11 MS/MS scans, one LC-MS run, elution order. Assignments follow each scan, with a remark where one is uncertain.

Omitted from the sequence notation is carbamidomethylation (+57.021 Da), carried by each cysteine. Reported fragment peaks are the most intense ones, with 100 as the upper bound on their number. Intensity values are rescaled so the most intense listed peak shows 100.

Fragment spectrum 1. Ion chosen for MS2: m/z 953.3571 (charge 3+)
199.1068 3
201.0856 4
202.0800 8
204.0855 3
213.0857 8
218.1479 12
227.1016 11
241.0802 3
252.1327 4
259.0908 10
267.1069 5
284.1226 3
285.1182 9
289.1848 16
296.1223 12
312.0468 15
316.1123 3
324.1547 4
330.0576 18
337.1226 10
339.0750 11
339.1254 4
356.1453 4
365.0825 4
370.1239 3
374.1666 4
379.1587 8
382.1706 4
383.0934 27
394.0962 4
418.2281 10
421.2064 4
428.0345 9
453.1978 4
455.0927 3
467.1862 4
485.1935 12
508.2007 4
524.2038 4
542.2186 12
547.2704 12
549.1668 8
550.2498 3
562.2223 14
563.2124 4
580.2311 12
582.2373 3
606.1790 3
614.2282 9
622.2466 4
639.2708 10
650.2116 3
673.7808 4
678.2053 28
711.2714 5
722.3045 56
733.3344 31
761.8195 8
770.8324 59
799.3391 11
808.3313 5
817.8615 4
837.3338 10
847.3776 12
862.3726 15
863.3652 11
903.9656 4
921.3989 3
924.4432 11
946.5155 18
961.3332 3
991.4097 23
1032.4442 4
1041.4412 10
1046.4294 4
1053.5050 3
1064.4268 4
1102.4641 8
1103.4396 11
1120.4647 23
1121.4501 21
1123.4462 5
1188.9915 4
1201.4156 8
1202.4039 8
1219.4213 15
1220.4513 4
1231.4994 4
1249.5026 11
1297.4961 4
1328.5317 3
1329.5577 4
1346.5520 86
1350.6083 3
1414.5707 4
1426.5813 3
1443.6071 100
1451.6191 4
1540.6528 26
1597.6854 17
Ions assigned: 218.15 (y2 +AK); 289.18 (y3 +A); 418.23 (y4 +E); 547.27 (y5 +E); 733.33 (y7 +GE); 862.37 (y8 +E); 991.41 (y9 +E); 1120.46 (y10 +E); 1249.50 (y11 +E); 1346.55 (y12 +P); 673.78 (y12++); 1443.61 (y13 +P); 722.30 (y13++); 1540.65 (y14 +P); 770.83 (y14++); 1597.69 (y15 +G); 799.34 (y15++); 863.37 (y16++ +Q); 1041.44 (y20++); 202.08 (b2 +NS); 383.09 (b3 +T(+79.97)); 1103.44 (y10-NH3); 1231.50 (y11-H2O); 1328.53 (y12-H2O); 1426.58 (y13-NH3); 761.82 (y14-H2O++); 1032.44 (y20-H2O++); 1188.99 (y23-H3PO4++); 285.12 (b3-H3PO4); 365.08 (b3-H2O); 382.17 (b4-H3PO4); 549.17 (b5-H3PO4); 678.21 (b6-H3PO4); 1219.42 (b12-H3PO4); 199.11 (EP-CO internal); 201.09 (EA internal); 213.09 (PD internal); 227.10 (EP internal); 241.08 (EE-H2O internal); 252.13 (GPP internal); 259.09 (EE internal); 316.11 (EEG internal); 324.15 (PPE internal); 356.15 (PEE internal); 394.10 (PS(+79.97)E internal); 421.21 (PPPE internal); 453.20 (PPEE internal); 485.19 (PDSGQ internal); 542.22 (PDSGQG internal); 550.25 (PPPEE internal); 582.24 (PPEEE internal); 606.18 (PS(+79.97)EPD internal); 614.23 (PEEEE internal)
Best candidate: NST(+79.97)PS(+79.97)EPDSGQGPPPEEEEGEEEAAK via the M+1 peak
Probability: 85%
Could also be: NS(+79.97)TPS(+79.97)EPDSGQGPPPEEEEGEEEAAK via the M+1 peak (5%)

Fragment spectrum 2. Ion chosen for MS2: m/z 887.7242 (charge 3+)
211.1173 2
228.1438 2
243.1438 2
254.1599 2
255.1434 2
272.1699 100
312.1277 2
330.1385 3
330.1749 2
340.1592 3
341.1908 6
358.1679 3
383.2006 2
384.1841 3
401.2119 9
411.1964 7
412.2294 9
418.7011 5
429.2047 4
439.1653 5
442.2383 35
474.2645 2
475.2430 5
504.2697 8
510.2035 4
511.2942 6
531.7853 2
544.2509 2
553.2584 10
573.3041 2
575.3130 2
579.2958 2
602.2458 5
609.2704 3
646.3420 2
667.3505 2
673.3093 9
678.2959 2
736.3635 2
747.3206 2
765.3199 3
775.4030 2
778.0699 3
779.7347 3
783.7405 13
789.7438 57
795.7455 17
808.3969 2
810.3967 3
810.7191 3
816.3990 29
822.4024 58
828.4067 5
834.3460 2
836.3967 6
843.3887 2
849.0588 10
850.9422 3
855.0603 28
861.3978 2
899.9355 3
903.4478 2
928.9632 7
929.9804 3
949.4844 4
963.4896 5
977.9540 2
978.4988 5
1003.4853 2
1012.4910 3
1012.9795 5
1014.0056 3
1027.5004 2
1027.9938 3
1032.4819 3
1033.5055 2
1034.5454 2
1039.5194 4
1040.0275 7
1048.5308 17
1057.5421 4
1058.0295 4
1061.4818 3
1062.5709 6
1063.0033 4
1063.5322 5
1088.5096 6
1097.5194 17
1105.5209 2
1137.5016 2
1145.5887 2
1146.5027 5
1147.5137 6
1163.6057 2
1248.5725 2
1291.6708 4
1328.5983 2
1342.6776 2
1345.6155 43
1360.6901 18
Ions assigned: 272.17 (y2 +PR); 439.17 (y3 +S(+79.97)); 510.20 (y4 +A); 609.27 (y5 +V); 602.25 (y10++); 228.14 (b2 +AR); 442.24 (b4 +VD); 579.30 (b5 +H); 836.40 (b8 +GAE); 418.70 (b8++); 949.48 (b9 +I); 475.24 (b9++); 1062.57 (b10 +I); 531.79 (b10++); 1163.61 (b11 +T); 1291.67 (b12 +Q); 646.34 (b12++); 899.94 (b16++); 254.16 (y2-H2O); 255.14 (y2-NH3); 341.19 (y3-H3PO4); 412.23 (y4-H3PO4); 511.29 (y5-H3PO4); 678.30 (y6-H3PO4); 765.32 (y7-H3PO4); 553.26 (y10-H3PO4++); 211.12 (b2-NH3); 1145.59 (b11-H2O); 573.30 (b11-H2O++); 1360.69 (b13-H3PO4); 850.94 (b16-H3PO4++); 977.95 (b18-H3PO4++); 1063.00 (b20-H3PO4++); 1146.50 (b21-H3PO4++); 808.40 (a8); 855.06 (precursor-H3PO4+++)
Best candidate: ARVDHGAEIITQS(+79.97)PSRSS(+79.97)VAS(+79.97)PR
Probability: 80%
Could also be: ARVDHGAEIITQS(+79.97)PSRS(+79.97)SVAS(+79.97)PR (20%)

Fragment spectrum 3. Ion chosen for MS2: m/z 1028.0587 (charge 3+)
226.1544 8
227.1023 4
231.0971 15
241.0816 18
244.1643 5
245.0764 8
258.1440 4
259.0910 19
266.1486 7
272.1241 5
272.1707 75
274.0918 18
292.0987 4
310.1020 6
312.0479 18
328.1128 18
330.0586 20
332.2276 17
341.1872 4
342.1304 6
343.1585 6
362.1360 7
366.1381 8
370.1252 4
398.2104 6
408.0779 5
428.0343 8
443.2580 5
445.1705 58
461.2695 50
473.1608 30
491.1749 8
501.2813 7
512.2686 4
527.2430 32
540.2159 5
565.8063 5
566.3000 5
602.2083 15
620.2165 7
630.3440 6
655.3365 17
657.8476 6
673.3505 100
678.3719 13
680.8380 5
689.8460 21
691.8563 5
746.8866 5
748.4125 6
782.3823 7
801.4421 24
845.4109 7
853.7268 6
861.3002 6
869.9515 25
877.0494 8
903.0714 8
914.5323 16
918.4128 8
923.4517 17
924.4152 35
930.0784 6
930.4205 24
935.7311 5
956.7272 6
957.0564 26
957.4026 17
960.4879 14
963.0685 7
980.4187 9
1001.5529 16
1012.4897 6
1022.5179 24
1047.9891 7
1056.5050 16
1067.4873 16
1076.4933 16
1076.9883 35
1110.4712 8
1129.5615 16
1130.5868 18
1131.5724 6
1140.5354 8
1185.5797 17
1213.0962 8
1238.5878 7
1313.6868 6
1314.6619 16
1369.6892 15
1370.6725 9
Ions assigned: 332.23 (y3 +GKK); 461.27 (y4 +E); 673.35 (y6 +PD); 801.44 (y7 +K); 914.53 (y8 +L); 1001.55 (y9 +S); 501.28 (y9++); 1130.59 (y10 +E); 565.81 (y10++); 689.85 (y12++ +TM(+15.99)); 259.09 (b2 +EE); 443.26 (y4-H2O); 655.34 (y6-H2O); 657.85 (y12-CH4SO++); 680.84 (y12-H2O++); 845.41 (y15-H3PO4++); 241.08 (b2-H2O); 328.11 (b3-H3PO4); 408.08 (b3-H2O); 491.17 (b4-H3PO4); 620.22 (b5-H3PO4); 231.10 (a2); 342.13 (PDE internal); 527.24 (PDEGK internal)
Best candidate: EES(+79.97)YES(+79.97)SGEHES(+79.97)LTM(+15.99)ESLKPDEGKK
Probability: 25%
Could also be: EES(+79.97)YESS(+79.97)GEHES(+79.97)LTM(+15.99)ESLKPDEGKK (20%); EES(+79.97)YES(+79.97)S(+79.97)GEHESLTM(+15.99)ESLKPDEGKK (15%); EES(+79.97)YES(+79.97)SGEHESLT(+79.97)M(+15.99)ESLKPDEGKK (10%)

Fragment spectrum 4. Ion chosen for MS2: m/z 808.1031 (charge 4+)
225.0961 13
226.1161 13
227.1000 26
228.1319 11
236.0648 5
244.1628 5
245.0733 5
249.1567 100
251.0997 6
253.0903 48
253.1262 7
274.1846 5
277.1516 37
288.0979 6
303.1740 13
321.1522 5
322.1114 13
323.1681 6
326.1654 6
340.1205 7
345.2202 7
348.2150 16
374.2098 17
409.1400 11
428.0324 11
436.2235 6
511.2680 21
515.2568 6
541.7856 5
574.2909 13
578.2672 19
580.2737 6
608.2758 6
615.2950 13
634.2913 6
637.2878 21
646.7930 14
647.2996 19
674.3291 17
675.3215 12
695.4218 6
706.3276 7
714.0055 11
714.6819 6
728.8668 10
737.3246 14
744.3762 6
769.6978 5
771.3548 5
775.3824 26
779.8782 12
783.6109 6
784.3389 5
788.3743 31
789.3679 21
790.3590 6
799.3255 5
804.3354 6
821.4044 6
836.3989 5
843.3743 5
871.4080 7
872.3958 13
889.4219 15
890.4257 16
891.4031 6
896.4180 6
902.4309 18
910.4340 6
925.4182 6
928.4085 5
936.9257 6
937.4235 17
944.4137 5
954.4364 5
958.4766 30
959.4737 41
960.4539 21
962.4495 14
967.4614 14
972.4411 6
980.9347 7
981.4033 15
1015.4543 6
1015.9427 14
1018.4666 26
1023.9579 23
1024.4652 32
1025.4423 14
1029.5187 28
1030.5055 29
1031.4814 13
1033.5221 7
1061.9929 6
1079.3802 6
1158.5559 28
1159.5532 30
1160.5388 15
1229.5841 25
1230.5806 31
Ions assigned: 345.22 (y3 +VAR); 574.29 (y5 +ND); 889.42 (y8 +SLD); 1018.47 (y9 +E); 578.27 (y10++ +H); 646.79 (y11++ +H); 896.42 (y16++); 253.09 (b2 +DH); 340.12 (b3 +S); 871.41 (y8-H2O); 872.40 (y8-NH3); 322.11 (b3-H2O); 409.14 (b4-H2O); 225.10 (a2); 647.30 (y11++ M+1); 890.43 (y8 M+1)
Best candidate: DHSSPFY(+79.97)SPSHNGLLTDHHESLDNDVAR via the M+2 peak
Probability: 25%
Could also be: DHSSPFYS(+79.97)PSHNGLLTDHHESLDNDVAR via the M+2 peak (25%); DHSS(+79.97)PFYSPSHNGLLTDHHESLDNDVAR via the M+2 peak (20%); DHSSPFY(+79.97)SPSHN(+0.98)GLLTDHHESLDNDVAR via the M+1 peak (10%)

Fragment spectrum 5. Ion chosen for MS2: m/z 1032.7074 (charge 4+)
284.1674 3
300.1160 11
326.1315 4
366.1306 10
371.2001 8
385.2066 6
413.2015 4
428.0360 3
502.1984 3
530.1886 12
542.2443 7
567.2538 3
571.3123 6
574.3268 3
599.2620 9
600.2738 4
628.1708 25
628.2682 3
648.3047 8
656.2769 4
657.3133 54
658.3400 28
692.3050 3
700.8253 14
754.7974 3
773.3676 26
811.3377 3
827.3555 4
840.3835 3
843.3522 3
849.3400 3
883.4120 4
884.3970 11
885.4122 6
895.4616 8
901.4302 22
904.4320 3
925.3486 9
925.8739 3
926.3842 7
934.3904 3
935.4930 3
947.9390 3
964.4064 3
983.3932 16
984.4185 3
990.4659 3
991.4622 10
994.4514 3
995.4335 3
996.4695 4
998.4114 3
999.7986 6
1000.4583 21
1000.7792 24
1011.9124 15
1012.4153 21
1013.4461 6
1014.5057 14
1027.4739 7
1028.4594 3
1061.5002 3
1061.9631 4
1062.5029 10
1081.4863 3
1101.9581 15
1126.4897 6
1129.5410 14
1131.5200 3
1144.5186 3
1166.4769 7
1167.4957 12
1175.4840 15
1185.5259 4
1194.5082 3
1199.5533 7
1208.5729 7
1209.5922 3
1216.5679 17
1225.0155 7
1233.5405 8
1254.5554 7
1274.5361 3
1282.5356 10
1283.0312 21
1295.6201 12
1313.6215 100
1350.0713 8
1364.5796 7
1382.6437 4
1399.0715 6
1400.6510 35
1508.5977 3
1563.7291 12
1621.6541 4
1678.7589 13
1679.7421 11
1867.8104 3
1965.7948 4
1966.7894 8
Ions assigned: 284.17 (y2 +HK); 371.20 (y3 +S); 571.31 (y5 +SL); 658.34 (y6 +S); 773.37 (y7 +D); 901.43 (y8 +Q); 1014.51 (y9 +I); 1129.54 (y10 +D); 1216.57 (y11 +S); 1313.62 (y12 +P); 657.31 (y12++); 1400.65 (y13 +S); 700.83 (y13++); 1563.73 (y14 +Y); 1678.76 (y15 +D); 1081.49 (y20++); 1000.78 (y27+++); 1062.50 (y30+++ +GAG); 1867.81 (y35++); 1508.60 (b14); 926.38 (b17++ +ITE); 1965.79 (b18 +N); 1011.91 (b19++ +G); 1175.48 (b22++ +PTE); 1225.02 (b23++ +V); 1282.54 (b24++ +D); 883.41 (y8-H2O); 884.40 (y8-NH3); 1199.55 (y11-NH3); 600.27 (y11-NH3++); 1295.62 (y12-H2O); 648.30 (y12-H2O++); 1382.64 (y13-H2O); 692.31 (y13-NH3++); 995.43 (y18-H2O++); 1194.51 (y22-NH3++); 628.17 (b5-NH3); 925.35 (b8-NH3); 1101.96 (b21-H2O++); 1126.49 (b22-H3PO4++); 1166.48 (b22-H2O++); 1233.54 (b24-H3PO4++); 1399.07 (b26-NH3++); 300.12 (PSD internal); 413.20 (PSDI internal); 542.24 (PTEVD internal); 656.28 (PSDIQD internal); 1012.42 (b19++ M+1); 1283.03 (b24++ M+1); 1966.79 (b18 M+1)
Best candidate: QS(+79.97)PDHPTVGAGMLHITENGPTEVDYSPSDIQDSSLSHK via the M+1 peak
Probability: 70%
Could also be: QSPDHPTVGAGMLHIT(+79.97)EN(+0.98)GPTEVDYSPSDIQDSSLSHK (10%); QSPDHPTVGAGMLHIT(+79.97)ENGPTEVDYSPSDIQDSSLSHK via the M+1 peak (5%)

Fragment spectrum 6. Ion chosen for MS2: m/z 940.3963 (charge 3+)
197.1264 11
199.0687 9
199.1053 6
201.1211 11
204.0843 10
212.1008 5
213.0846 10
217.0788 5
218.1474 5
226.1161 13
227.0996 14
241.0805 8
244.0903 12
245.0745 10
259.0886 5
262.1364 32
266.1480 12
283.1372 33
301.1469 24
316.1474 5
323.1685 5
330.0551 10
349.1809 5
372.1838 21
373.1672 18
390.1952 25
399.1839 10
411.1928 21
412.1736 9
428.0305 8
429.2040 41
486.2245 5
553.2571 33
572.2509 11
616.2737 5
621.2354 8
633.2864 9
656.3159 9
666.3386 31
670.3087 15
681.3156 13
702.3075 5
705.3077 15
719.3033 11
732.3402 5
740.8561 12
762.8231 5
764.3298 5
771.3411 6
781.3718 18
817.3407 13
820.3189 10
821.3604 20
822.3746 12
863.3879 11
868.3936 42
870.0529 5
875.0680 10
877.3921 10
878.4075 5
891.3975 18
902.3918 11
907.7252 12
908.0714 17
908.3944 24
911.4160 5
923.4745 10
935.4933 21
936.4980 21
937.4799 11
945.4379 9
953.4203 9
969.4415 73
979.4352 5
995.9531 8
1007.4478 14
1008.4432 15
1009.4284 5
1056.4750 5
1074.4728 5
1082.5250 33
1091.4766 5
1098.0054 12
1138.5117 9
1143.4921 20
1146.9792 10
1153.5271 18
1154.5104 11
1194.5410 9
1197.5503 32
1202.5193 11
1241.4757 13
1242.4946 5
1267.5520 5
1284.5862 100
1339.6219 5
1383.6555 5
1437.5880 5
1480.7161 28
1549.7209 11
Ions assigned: 262.14 (y2 +DK); 390.20 (y3 +Q); 553.26 (y4 +Y); 666.34 (y5 +L); 781.37 (y6 +D); 868.39 (y7 +S); 969.44 (y8 +T); 1082.53 (y9 +L); 1197.55 (y10 +D); 1284.59 (y11 +S); 1383.66 (y12 +V); 1480.72 (y13 +P); 740.86 (y13++); 301.15 (b3 +N(+0.98)GK); 429.20 (b4 +Q); 486.22 (b5 +G); 633.29 (b6 +F); 372.18 (y3-H2O); 373.17 (y3-NH3); 764.33 (y6-NH3); 1267.55 (y11-NH3); 732.34 (y13-NH3++); 1549.72 (y14-H3PO4); 1146.98 (y20-H3PO4++); 283.14 (b3-H2O); 411.19 (b4-H2O); 412.17 (b4-NH3); 616.27 (b6-NH3); 702.31 (b7-H3PO4); 817.34 (b8-H3PO4); 945.44 (b9-H3PO4); 1074.47 (b10-H3PO4); 1241.48 (b11-H3PO4); 621.24 (b11-H3PO4++); 1437.59 (b13-H3PO4); 719.30 (b13-H3PO4++); 762.82 (b14-H3PO4++); 820.32 (b15-H3PO4++); 907.73 (precursor-H3PO4+++); 197.13 (PV internal); 244.09 (QD internal); 316.15 (SDL internal); 399.18 (PVSD internal)
Best candidate: N(+0.98)GKQGFS(+79.97)DKES(+79.97)PVSDLTSDLYQDK
Probability: 90%

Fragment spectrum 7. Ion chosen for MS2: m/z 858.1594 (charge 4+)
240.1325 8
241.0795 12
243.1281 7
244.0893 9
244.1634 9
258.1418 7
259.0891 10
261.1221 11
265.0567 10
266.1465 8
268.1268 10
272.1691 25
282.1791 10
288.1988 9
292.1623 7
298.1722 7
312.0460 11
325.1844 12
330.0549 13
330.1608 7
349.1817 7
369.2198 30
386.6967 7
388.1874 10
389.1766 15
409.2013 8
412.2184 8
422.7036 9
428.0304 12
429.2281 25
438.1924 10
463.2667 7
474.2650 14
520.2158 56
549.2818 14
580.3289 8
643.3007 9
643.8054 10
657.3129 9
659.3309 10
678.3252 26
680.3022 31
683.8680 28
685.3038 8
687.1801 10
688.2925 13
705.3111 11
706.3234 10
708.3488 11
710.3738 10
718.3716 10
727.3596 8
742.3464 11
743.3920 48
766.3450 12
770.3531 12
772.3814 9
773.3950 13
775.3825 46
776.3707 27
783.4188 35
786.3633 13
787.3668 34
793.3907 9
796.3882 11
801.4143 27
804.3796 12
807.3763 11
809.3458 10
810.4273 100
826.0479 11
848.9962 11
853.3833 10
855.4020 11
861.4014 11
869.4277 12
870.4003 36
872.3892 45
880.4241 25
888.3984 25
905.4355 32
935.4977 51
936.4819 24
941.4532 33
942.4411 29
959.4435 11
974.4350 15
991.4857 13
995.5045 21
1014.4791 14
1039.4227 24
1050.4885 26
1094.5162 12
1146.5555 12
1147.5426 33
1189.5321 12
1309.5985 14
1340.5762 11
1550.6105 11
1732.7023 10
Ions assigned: 549.28 (y5); 678.33 (y6 +E); 775.38 (y7 +P); 388.19 (y7++); 1039.42 (y9 +PS(+79.97)); 520.22 (y9++); 870.40 (y16++); 330.16 (b3 +VTE); 705.31 (b6 +FNN); 804.38 (b7 +V); 905.44 (b8 +T); 422.70 (y8-H3PO4++); 941.45 (y9-H3PO4); 861.40 (y16-H2O++); 688.29 (b6-NH3); 786.36 (b7-H2O); 888.40 (b8-NH3); 853.38 (precursor-NH3++++); 240.13 (VAS-H2O internal); 258.14 (VAS internal); 298.17 (VTP internal); 412.22 (NVTP internal); 787.37 (b7-H2O M+1)
Best candidate: VTEFNNVTPLSEEEVASIKDVSPS(+79.97)PETETAK via the M+2 peak
Probability: 90%

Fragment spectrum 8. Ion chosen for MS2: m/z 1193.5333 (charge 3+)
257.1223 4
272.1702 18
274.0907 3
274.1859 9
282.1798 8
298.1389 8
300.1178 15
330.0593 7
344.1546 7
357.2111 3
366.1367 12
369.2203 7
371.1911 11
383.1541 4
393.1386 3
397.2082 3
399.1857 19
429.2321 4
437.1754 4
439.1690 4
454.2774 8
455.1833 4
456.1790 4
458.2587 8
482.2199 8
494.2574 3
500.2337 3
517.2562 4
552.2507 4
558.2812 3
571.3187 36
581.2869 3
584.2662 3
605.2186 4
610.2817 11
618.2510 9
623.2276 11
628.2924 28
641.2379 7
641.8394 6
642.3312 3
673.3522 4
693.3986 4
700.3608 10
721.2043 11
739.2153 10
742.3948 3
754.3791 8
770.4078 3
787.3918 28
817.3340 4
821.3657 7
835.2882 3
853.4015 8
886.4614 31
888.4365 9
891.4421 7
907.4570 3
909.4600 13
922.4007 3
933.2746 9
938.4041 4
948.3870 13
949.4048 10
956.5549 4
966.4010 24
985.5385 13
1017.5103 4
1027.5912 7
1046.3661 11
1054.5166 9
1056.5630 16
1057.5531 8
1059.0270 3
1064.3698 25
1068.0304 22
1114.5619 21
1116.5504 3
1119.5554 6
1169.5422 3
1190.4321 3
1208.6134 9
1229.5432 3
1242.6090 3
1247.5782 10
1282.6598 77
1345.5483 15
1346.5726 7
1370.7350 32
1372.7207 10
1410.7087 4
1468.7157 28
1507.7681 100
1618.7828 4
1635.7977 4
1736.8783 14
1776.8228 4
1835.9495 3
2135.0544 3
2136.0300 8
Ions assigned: 274.19 (y2 +VR); 571.32 (y5 +PAE); 700.36 (y6 +E); 787.39 (y7 +S); 886.46 (y8 +V); 985.54 (y9 +V); 1056.56 (y10 +A); 1282.66 (y12 +PE); 641.84 (y12++); 1410.71 (y13 +Q); 1507.77 (y14 +P); 1736.88 (y16 +TQ); 1835.95 (y17 +V); 2135.05 (y20 +PSD); 1068.03 (y20++); 1208.61 (y23++ +PAI); 909.46 (y17-H2O++); 1059.03 (y20-H2O++); 739.22 (b6-H3PO4); 1064.37 (b9-H3PO4); 1345.55 (b12-H3PO4); 282.18 (IPA internal); 298.14 (PEA internal); 300.12 (PSD internal); 357.21 (AVVS internal); 397.21 (DIPA internal); 399.19 (PSDV internal); 494.26 (PDIPA internal); 500.23 (PSDVT internal); 581.29 (PAIPSD internal); 628.29 (PSDVTQ internal)
Best candidate: EES(+79.97)TET(+79.97)PDIPAIPSDVTQPQPEAVVSEPAEVR via the M+1 peak
Probability: 55%
Could also be: EEST(+79.97)ET(+79.97)PDIPAIPSDVTQPQPEAVVSEPAEVR via the M+1 peak (25%); EES(+79.97)T(+79.97)ETPDIPAIPSDVTQPQPEAVVSEPAEVR via the M+1 peak (10%)

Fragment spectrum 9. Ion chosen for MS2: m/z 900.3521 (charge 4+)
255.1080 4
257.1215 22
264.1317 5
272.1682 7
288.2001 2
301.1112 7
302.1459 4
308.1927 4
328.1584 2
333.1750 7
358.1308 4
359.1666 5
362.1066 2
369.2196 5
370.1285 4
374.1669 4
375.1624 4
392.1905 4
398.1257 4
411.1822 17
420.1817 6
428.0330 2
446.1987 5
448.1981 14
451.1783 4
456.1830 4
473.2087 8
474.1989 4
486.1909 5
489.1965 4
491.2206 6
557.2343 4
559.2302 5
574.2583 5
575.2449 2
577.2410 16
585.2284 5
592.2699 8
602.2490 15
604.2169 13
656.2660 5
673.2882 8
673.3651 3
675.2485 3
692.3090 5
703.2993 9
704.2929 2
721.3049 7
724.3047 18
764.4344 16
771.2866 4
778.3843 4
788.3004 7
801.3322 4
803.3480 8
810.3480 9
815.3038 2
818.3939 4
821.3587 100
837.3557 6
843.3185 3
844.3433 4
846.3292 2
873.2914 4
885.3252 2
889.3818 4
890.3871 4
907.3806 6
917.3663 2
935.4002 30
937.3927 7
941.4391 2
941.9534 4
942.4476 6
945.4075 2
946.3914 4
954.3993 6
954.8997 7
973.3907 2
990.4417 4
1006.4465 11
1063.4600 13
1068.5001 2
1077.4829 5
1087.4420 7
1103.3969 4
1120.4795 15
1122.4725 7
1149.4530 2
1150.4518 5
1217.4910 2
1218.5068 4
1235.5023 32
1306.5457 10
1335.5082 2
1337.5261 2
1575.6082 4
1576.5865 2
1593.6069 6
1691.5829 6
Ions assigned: 333.18 (y3 +DAK); 448.20 (y4 +D); 577.24 (y5 +E); 724.30 (y6 +F); 821.36 (y7 +P); 411.18 (y7++); 935.40 (y8 +N); 1006.45 (y9 +A); 1063.46 (y10 +G); 1120.48 (y11 +G); 1235.50 (y12 +N(+0.98)); 1306.55 (y13 +A); 954.40 (y19++); 257.12 (b3 +GQA); 420.18 (b4 +Y); 491.22 (b5 +A); 592.27 (b6 +T); 721.30 (b7 +E); 907.38 (b8 +W); 1691.58 (b15); 559.23 (y5-H2O); 803.35 (y7-H2O); 1217.49 (y12-H2O); 945.41 (y19-H2O++); 473.21 (b5-H2O); 474.20 (b5-NH3); 574.26 (b6-H2O); 575.24 (b6-NH3); 703.30 (b7-H2O); 704.29 (b7-NH3); 889.38 (b8-H2O); 1335.51 (b12-H3PO4); 1593.61 (b15-H3PO4); 392.19 (a4); 301.11 (GNE internal); 302.15 (PFG internal); 358.13 (GGNE internal); 359.17 (NPF internal); 374.17 (PFE internal); 489.20 (PFED internal); 602.25 (PFGGNE internal); 604.22 (PFEDD internal); 890.39 (b8-H2O M+1); 954.90 (y19++ M+1)
Best candidate: GQAYATEWS(+79.97)DDESGNPFGGNEAN(+0.98)GGANPFEDDAK
Probability: 90%

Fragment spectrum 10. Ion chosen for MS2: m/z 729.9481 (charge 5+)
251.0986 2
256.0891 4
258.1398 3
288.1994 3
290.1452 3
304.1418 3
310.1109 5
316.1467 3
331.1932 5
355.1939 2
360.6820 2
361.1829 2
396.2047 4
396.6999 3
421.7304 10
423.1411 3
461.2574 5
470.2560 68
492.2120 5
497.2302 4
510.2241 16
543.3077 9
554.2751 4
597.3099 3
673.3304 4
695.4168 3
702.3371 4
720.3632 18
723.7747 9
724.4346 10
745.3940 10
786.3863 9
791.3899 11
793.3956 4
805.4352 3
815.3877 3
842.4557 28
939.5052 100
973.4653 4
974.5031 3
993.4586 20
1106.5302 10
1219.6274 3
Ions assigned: 543.31 (y5); 745.39 (y7 +TT); 842.46 (y8 +P); 421.73 (y8++); 939.51 (y9 +P); 470.26 (y9++); 310.11 (b3 +GHD); 510.22 (b5 +LS); 304.14 (b6++ +P); 720.36 (b7 +L); 360.68 (b7++); 791.39 (b8 +A); 396.20 (b8++); 993.46 (b10 +SD); 497.23 (b10++); 1106.53 (b11 +I); 1219.63 (b12 +L); 258.14 (y2-H2O); 461.26 (y9-H2O++); 492.21 (b5-H2O); 702.34 (b7-H2O); 316.15 (DLS internal); 361.18 (b7++ M+1)
Best candidate: GHDLSPLASDILTNTSGSMDEGDDYLPPTTPAVEK via the M+2 peak
Probability: 80%
Could also be: GHDLSPLASDILTN(+0.98)TSGSMDEGDDYLPPTTPAVEK via the M+1 peak (5%)

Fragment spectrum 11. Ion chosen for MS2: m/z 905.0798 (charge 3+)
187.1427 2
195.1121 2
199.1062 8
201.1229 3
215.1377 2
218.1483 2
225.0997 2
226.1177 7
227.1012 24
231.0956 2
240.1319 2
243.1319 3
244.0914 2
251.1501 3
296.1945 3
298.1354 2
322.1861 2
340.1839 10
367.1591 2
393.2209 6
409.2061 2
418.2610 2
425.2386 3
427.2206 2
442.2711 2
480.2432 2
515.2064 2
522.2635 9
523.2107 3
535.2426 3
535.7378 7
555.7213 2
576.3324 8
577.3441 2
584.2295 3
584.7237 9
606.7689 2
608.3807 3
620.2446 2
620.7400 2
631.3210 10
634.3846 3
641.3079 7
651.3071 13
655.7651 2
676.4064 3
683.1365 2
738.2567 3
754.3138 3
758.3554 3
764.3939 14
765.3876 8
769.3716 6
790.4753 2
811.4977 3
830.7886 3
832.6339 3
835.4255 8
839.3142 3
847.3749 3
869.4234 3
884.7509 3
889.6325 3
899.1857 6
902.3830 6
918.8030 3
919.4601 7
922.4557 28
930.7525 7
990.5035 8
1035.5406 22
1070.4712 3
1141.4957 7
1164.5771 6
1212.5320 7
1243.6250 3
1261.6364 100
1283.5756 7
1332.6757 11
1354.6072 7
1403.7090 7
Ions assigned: 322.19 (y2 +FR); 393.22 (y3 +A); 522.26 (y4 +E); 651.31 (y5 +E); 764.39 (y6 +L); 835.43 (y7 +A); 922.46 (y8 +S); 1035.54 (y9 +L); 1164.58 (y10 +E); 1261.64 (y11 +P); 631.32 (y11++); 1332.68 (y12 +A); 1403.71 (y13 +A); 523.21 (b4); 409.21 (y7-H2O++); 1243.63 (y11-H2O); 296.19 (b3-H3PO4); 425.24 (b4-H3PO4); 641.31 (b6-H3PO4); 769.37 (b8-H3PO4); 1141.50 (b12-H3PO4); 1212.53 (b13-H3PO4); 1283.58 (b14-H3PO4); 1354.61 (b15-H3PO4); 199.11 (PE-CO internal); 201.12 (LS internal); 215.14 (LE-CO internal); 227.10 (PE internal); 240.13 (AAP internal); 243.13 (LE internal); 244.09 (GAN(+0.98) internal); 298.14 (APE internal); 340.18 (PEL internal)
Best candidate: LS(+79.97)LESEGAN(+0.98)EGAAAAPELSALEEAFR
Probability: 90%

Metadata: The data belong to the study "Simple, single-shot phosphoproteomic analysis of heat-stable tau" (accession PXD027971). Organisms in this study: Macaca mulatta and Rattus norvegicus. The study develops an antibody-free, single-shot LC-MS/MS method to profile phosphorylation across the whole heat-stable tau protein, first in young versus aged rat frontal cortex and then in rhesus macaque prefrontal cortex. Macaques of different ages, young (<18 years) and aged (>18 years), including an aged animal with known low tau phosphorylation, were analysed. Each sample was run as total lysate and after TiO2 phosphopeptide enrichment, using either DTT or TCEP reduction. Digested with trypsin. The mass spectrometer was Q Exactive.